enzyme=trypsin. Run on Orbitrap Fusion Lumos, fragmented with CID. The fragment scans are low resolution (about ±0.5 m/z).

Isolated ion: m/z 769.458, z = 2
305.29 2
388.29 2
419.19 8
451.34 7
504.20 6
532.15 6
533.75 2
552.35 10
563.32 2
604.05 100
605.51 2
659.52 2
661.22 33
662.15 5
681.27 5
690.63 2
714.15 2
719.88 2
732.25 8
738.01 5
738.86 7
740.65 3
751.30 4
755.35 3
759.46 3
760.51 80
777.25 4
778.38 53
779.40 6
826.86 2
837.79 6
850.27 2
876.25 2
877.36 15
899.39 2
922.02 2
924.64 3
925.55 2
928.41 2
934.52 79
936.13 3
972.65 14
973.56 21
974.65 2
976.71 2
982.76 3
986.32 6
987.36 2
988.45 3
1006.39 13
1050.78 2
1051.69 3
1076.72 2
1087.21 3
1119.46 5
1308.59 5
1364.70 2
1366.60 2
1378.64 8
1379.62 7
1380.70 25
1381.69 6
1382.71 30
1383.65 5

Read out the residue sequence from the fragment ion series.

The precursor is at m/z 769.458, its charge is 2+, and its neutral mass is 1536.901 Da.

From a start of water plus a proton (19.018), the y ions read from the C-terminal end:
y1 451.34: +432.32 = K(+304.21)
y2 552.35: +101.01 = T
y3 681.27: +128.92 = E
y4 778.38: +97.11 = P
y5 877.36: +98.98 = V
y6 1006.39: +129.03 = E
y7 1119.46: +113.07 = L/I
Beyond the last y ion, up to the whole peptide (MH+): 418.45 = N with the terminal +304.21

b-ion series, N-terminus onward, starting at 1.007 (a proton):
b1 419.19: +418.18 = N with the terminal +304.21
b2 532.15: +112.96 = L/I
b3 661.22: +129.07 = E
b? 986.32: +325.10 = an unassigned stretch
Subtract the last b ion from the whole peptide (MH+, less water): 533.58 = a gap (could be K(+304.21) + T, in either order)

Match = (+304.21)-NIEVPETK(+304.21), mass (calc.) = 1536.901 Da. The mass differences alone cannot distinguish L from I.

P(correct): 99%
Annotated peaks: 451.34 is y1; 552.35 is y2; 681.27 is y3; 778.38 is y4; 877.36 is y5; 1006.39 is y6; 1119.46 is y7; 419.19 is b1; 532.15 is b2; 661.22 is b3; 986.32 is b6; 988.45 is y6-H2O; 504.20 is a2; 732.25 is a4; 760.51 is p-H2O^2; 662.15 is b3 iso1; 779.40 is y4 iso1; 987.36 is b6 iso1